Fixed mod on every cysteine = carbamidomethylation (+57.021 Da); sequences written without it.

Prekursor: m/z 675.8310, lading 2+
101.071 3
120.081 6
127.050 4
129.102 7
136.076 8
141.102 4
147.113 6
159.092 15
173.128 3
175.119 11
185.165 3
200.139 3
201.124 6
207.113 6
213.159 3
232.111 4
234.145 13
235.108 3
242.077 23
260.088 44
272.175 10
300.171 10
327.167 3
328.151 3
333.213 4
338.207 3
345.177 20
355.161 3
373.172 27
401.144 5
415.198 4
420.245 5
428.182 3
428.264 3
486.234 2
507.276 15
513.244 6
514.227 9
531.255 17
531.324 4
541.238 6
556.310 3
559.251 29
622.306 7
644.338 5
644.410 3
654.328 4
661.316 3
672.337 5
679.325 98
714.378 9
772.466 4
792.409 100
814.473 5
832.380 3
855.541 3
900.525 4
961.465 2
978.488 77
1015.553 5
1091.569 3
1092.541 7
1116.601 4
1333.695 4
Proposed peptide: GSDLWIGDSSVSK
Estimated confidence: 0.99
Not ruled out: none in contention
Modified residues: none | Calculated mass: 1349.6463 Da | Bond coverage: 10 of 12 | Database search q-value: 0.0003 | Neutral mass: 1349.647 Da | Residues whose order the peaks leave open: G1-D3
Fragment matches: 147.113 -> y1, 234.145 -> y2, 333.213 -> y3, 420.245 -> y4, 507.276 -> y5, 622.306 -> y6, 679.325 -> y7, 792.409 -> y8, 978.488 -> y9, 1091.569 -> y10, 260.088 -> b3, 373.172 -> b4, 559.251 -> b5, 672.337 -> b6, 129.102 -> y1-H2O, 661.316 -> y7-H2O, 961.465 -> y9-NH3, 127.050 -> b2-H2O, 242.077 -> b3-H2O, 355.161 -> b4-H2O, 541.238 -> b5-H2O, 654.328 -> b6-H2O, 345.177 -> a4, 531.255 -> a5, 644.338 -> a6, 272.175 -> LW-CO internal, 300.171 -> LW internal, 415.198 -> DLW internal, 159.092 -> imm(W)

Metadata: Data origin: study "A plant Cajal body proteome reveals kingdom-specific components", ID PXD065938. The analysed material came from Nicotiana benthamiana. Sample conditions: material: leaf nuclear fractions and isolated Cajal bodies; extract: fluorescence-activated sorted nuclei and particles, crosslink reversed; method: label-free, Orbitrap Exploris 480, top20 HCD; pooled peak list. Digestion protease: trypsin. Processing: isotope clusters collapsed and converted to charge 1; other peaks left as measured.